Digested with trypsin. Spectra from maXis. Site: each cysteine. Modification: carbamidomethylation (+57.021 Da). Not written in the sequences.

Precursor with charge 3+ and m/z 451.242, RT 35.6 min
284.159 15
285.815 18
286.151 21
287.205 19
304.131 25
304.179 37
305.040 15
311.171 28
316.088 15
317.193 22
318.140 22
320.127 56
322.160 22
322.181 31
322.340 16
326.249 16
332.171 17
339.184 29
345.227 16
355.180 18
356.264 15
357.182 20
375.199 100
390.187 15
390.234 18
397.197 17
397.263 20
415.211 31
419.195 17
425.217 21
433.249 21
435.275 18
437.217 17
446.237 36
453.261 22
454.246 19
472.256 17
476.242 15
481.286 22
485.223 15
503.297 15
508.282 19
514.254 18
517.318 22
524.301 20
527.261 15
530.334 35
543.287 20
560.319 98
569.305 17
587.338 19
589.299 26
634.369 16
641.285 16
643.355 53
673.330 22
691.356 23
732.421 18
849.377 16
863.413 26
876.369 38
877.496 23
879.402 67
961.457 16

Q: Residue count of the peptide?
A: 12 residues long.

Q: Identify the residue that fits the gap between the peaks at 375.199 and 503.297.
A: Spacing 128.098 -> lysine (K), residue mass 128.095.

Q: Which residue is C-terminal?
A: The residue is arginine (R).

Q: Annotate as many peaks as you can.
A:
- 375.199: y3
- 560.319: y5
- 879.402: y8
- 320.127: int(FGD)
- 643.355: y6-64
- 530.334: b5
- 589.299: b11^2
- 286.151: y2-18
- 357.182: y3-18
- 543.287: y5-17
- 419.195: int(VFGD)
- 326.249: b3
- 503.297: y4

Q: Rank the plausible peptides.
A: IIVFGDM(+15.99)GKAER (99%)

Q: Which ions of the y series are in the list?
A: y3, y4, y5 and y8.